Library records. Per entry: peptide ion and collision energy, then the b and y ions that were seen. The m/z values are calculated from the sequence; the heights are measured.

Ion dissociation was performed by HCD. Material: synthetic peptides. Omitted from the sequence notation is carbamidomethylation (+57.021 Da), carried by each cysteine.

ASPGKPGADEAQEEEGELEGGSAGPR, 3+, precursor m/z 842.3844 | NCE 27
159.0764   11 <b2> / 175.1190   1 <y1> / 272.1717   6 <y2> / 313.1506   1 <b4> /
329.1932   16 <y3> / 400.2303   10 <y4> / 422.2196   3 <y9^2> / 441.2456   3 <b5> /
455.7169   2 <b10^2> / 487.2623   9 <y5> / 491.2354   1 <b11^2> / 515.2516   1 <y11^2> /
544.2838   19 <y6> / 555.2647   4 <b12^2> / 579.7729   4 <y12^2> / 595.3198   1 <b7> /
601.3052   100 <y7> / 619.7860   8 <b13^2> / 644.2942   1 <y13^2> / 666.3569   2 <b8> /
684.3073   10 <b14^2> / 708.8155   3 <y14^2> / 730.3478   89 <y8> / 748.8286   16 <b15^2> /
772.8448   2 <y15^2> / 777.3394   8 <b16^2> / 781.3839   3 <b9> / 808.3633   1 <y16^2> /
841.8607   23 <b17^2> / 843.4319   65 <y9> / 898.4026   8 <b18^2> / 910.4265   6 <b10> /
962.9240   9 <b19^2> / 972.4745   16 <y10> / 981.4636   9 <b11> / 1019.9454   1 <b21^2> /
1029.4960   59 <y11> / 1042.9537   13 <y21^2> / 1063.4614   1 <b22^2> / 1109.5222   11 <b12> /
1127.4907   1 <b24^2> / 1135.5120   3 <y23^2> / 1158.5386   26 <y12> / 1176.0171   2 <b25^2> /
1184.0383   14 <y24^2> / 1238.5648   7 <b13> / 1287.5812   15 <y13> / 1367.6074   6 <b14> /
1416.6238   8 <y14> / 1496.6499   4 <b15> / 1544.6824   1 <y15> / 1682.7140   2 <b17>

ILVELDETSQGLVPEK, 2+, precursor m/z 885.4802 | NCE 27
147.1128   5 <y1> / 227.1754   32 <b2> / 276.1554   3 <y2> / 326.2438   8 <b3> /
373.2082   100 <y3> / 455.2864   14 <b4> / 472.2766   15 <y4> / 568.3705   3 <b5> /
585.3607   1 <y5> / 642.3821   7 <y6> / 658.3406   1 <y12^2> / 683.3974   5 <b6> /
722.8619   1 <y13^2> / 770.4407   3 <y7> / 772.3961   1 <y14^2> / 812.4400   3 <b7> /
857.4727   9 <y8> / 913.4877   2 <b8> / 958.5204   10 <y9> / 1000.5197   1 <b9> /
1087.5630   8 <y10> / 1128.5782   2 <b10> / 1185.5997   8 <b11> / 1202.5900   22 <y11> /
1298.6838   5 <b12> / 1315.6740   13 <y12> / 1397.7522   3 <b13> / 1444.7166   14 <y13> /
1543.7850   8 <y14> / 1623.8475   1 <b15> / 1656.8690   1 <y15>

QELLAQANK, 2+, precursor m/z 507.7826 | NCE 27
147.1128   8 <y1> / 258.1085   22 <b2> / 261.1557   13 <y2> / 322.6899   6 <y6^2> /
332.1928   22 <y3> / 371.1925   14 <b3> / 379.2320   8 <y7^2> / 443.7533   1 <y8^2> /
460.2514   26 <y4> / 484.2766   2 <b4> / 531.2885   100 <y5> / 555.3137   2 <b5> /
644.3726   51 <y6> / 683.3723   1 <b6> / 754.4094   1 <b7> / 757.4567   47 <y7> /
868.4523   2 <b8> / 886.4993   7 <y8>

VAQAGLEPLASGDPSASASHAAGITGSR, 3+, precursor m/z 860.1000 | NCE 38
171.1128   41 <b2> / 175.1190   20 <y1> / 262.1510   3 <y2> / 299.1714   62 <b3> /
319.1725   13 <y3> / 370.2085   18 <b4> / 420.2201   29 <y4> / 427.2299   12 <b5> /
435.2330   8 <y9^2> / 478.7491   3 <y10^2> / 533.3042   4 <y5> / 540.3140   6 <b6> /
557.7836   6 <y12^2> / 590.3256   32 <y6> / 593.3022   6 <y13^2> / 636.8182   7 <y14^2> /
661.3628   44 <y7> / 669.3566   4 <b7> / 685.3445   63 <y15^2> / 732.3999   43 <y8> /
742.8580   4 <y16^2> / 771.3688   4 <y17^2> / 814.8848   10 <y18^2> / 850.4033   8 <y19^2> /
869.4588   29 <y9> / 955.4717   15 <y21^2> / 956.4908   36 <y10> / 1027.5280   20 <y11> /
1114.5599   30 <y12> / 1185.5970   13 <y13> / 1272.6292   15 <y14> / 1369.6819   100 <y15> /
1484.7089   3 <y16> / 1541.7302   9 <y17> / 1628.7623   11 <y18> / 1699.7994   5 <y19>

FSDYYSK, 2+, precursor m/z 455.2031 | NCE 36
147.1128   29 <y1> / 234.1448   100 <y2> / 235.1077   8 <b2> / 350.1347   5 <b3> /
397.2082   51 <y3> / 560.2715   25 <y4> / 675.2985   13 <y5> / 762.3304   29 <y6>

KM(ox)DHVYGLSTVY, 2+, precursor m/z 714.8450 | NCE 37
182.0812   89 <y1> / 276.1376   6 <b2> / 281.1496   35 <y2> / 391.1646   10 <b3> /
395.6812   21 <b6^2> / 424.1920   100 <b7^2> / 480.7340   31 <b8^2> / 524.2501   11 <b9^2> /
528.2235   72 <b4> / 627.2919   79 <b5> / 790.3552   19 <b6> / 847.3767   44 <b7> /
901.4666   5 <y8> / 960.4608   21 <b8> / 1038.5255   3 <y9> / 1047.4928   7 <b9> /
1148.5405   6 <b10>

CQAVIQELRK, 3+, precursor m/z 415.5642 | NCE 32
147.1128   13 <y1> / 208.6526   5 <y3^2> / 289.0965   43 <b2> / 303.2139   9 <y2> /
337.2032   10 <y5^2> / 360.1336   100 <b3> / 393.7452   34 <y6^2> / 416.2980   39 <y3> /
443.2794   10 <y7^2> / 459.2020   50 <b4> / 478.7980   15 <y8^2> / 545.3406   77 <y4> /
572.2861   5 <b5> / 673.3992   95 <y5> / 786.4832   34 <y6> / 885.5516   5 <y7> /
956.5887   1 <y8>

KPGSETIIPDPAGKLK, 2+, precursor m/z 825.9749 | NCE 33
147.1128   7 <y1> / 226.1550   7 <b2> / 260.1969   6 <y2> / 283.1765   2 <b3> /
388.2918   6 <y3> / 445.3133   11 <y4> / 499.2511   5 <b5> / 600.2988   4 <b6> /
613.4032   100 <y6> / 713.3828   19 <b7> / 728.4301   3 <y7> / 752.9221   10 <b15^2> /
761.9274   11 <y15^2> / 825.4828   78 <y8> / 826.4669   88 <b8> / 938.5670   8 <y9> /
1038.5466   40 <b10> / 1051.6510   3 <y10> / 1152.6987   4 <y11> / 1206.6365   5 <b12> /
1263.6580   6 <b13> / 1425.7948   3 <y14>

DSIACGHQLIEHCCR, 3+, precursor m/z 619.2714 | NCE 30
175.1190   3 <y1> / 203.0663   11 <b2> / 316.1503   12 <b3> / 316.6232   7 <y4^2> /
381.1445   3 <y5^2> / 387.1874   5 <b4> / 495.1802   11 <y3> / 558.2579   2 <y8^2> /
626.7874   11 <y9^2> / 632.2391   13 <y4> / 655.2980   26 <y10^2> / 735.3134   49 <y11^2> /
761.2817   18 <y5> / 770.8319   100 <y12^2> / 827.3740   21 <y13^2> / 869.3571   3 <b8> /
874.3658   9 <y6> / 982.4411   4 <b9> / 987.4499   11 <y7> / 1115.5084   6 <y8> /
1224.5677   1 <b11>

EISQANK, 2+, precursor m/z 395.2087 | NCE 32
147.1128   51 <y1> / 261.1557   38 <y2> / 274.1454   2 <y5^2> / 332.1928   59 <y3> /
460.2514   11 <y4> / 529.2617   19 <b5> / 547.2834   100 <y5> / 660.3675   7 <y6>

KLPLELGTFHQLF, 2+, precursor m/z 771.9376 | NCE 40
166.0863   100 <y1> / 242.1863   73 <b2> / 279.1703   24 <y2> / 339.2391   6 <b3> /
407.2289   16 <y3> / 544.2878   95 <y4> / 568.8268   13 <b10^2> / 651.3481   6 <y11^2> /
691.3562   20 <y5> / 792.4039   10 <y6> / 849.4254   38 <y7> / 852.5189   7 <b8> /
962.5094   21 <y8> / 999.5873   18 <b9> / 1091.5520   21 <y9> / 1204.6361   11 <y10> /
1301.6888   19 <y11>